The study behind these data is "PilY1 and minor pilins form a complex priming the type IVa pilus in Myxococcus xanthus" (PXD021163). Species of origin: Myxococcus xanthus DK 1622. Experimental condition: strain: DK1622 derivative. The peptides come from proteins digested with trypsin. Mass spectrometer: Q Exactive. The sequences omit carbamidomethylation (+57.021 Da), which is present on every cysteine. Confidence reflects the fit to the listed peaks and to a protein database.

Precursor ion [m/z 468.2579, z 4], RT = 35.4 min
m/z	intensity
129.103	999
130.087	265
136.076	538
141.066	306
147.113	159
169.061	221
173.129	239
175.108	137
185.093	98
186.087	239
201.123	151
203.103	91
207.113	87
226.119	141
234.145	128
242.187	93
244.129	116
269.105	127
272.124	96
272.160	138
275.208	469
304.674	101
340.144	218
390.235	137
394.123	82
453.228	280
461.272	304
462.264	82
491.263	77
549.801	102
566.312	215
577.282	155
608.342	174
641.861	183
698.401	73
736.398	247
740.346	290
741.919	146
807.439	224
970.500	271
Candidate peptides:
1) ANTTSLALKYAGAFADKK (firm, 99%)
Formula: C84H136N22O26
Monoisotopic mass: 1868.9996 Da
Error: +1.5 ppm
Backbone bonds with an ion: 13 of 17
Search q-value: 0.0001
Observed mass: 1869.002 Da
Order taken from the database: A1-N2, A7-L8, G12-A13
Marked peaks: 129.103 is y1-H2O+, 130.087 is y1-NH3+, 136.076 is Imm-Y, 147.113 is y1+, 169.061 is b2-NH3+, 173.129 is internal SL-CO, 175.108 is internal TT-CO, 185.093 is internal TT-H2O, 186.087 is b2+, 201.123 is internal SL, 203.103 is internal TT, 242.187 is internal LK, 244.129 is internal DK, 272.160 is internal SLA, 275.208 is y2+, 304.674 is y5++, 390.235 is y3+, 461.272 is y4+, 549.801 is y10++, 608.342 is y5+, 641.861 is y12++, 698.401 is y13++, 736.398 is y7+, 741.919 is y14++, 807.439 is y8+, 970.500 is y9+